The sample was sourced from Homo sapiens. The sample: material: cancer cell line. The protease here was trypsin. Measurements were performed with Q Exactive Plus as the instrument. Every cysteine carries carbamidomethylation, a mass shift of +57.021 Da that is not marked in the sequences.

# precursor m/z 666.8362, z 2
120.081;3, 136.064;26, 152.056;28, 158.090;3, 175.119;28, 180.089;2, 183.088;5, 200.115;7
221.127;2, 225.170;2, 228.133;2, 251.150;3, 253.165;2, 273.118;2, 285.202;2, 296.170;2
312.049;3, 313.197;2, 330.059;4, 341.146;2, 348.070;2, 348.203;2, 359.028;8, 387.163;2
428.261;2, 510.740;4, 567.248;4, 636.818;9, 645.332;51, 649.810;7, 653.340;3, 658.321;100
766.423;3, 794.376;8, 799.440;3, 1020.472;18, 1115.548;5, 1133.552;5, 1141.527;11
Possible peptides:
  [Carbamyl]-RLPENLYNDR [0.90]
Modified residues: carbamylation on the N-terminus
Explained intensity: 57%
Backbone bonds with an ion: 6 of 9
Protein's organism: Homo sapiens
Stretches of unproven order: P3-E4, Y7-D9
Annotated peaks:
ion	m/z
y1-NH3	158.090
y1	175.119
b1	200.115
internal NL	228.133
y2-NH3	273.118
a2	285.202
b2-NH3	296.170
b2	313.197
internal PEN	341.146
y3-NH3	387.163
y8^2	510.740
y4	567.248
b5	653.340
parent-NH3^2	658.321
b6	766.423
y6	794.376
y8	1020.472
y9-H2O	1115.548
y9	1133.552
b9-NH3	1141.527